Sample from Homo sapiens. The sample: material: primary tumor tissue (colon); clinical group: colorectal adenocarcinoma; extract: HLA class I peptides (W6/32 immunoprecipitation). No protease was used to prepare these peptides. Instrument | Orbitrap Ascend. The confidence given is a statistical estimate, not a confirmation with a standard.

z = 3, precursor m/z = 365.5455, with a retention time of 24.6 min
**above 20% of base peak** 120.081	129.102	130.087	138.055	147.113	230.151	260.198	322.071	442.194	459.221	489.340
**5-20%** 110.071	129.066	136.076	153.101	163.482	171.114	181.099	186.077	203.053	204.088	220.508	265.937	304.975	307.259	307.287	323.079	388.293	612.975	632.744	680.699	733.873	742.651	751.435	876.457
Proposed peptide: KTNDFTKIK
Confidence in the match: high
Other possibilities: n/a
PTMs: none
Precursor mass error: +1.4 ppm
Bonds covered: 7 of 8
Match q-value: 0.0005
Protein: MAX gene-associated protein (MGA, Q8IWI9)
Location: 785-793
Taxon: Homo sapiens
Neutral mass: 1093.615 Da
Residues whose order the peaks leave open: K1-T2
Fragment assignments: imm F 120.081 | y1-18 129.102 | y1-17 130.087 | y1 147.113 | b2 230.151 | y2 260.198 | y3 388.293 | b4-17 442.194 | b4 459.221 | y4 489.340 | y6 751.435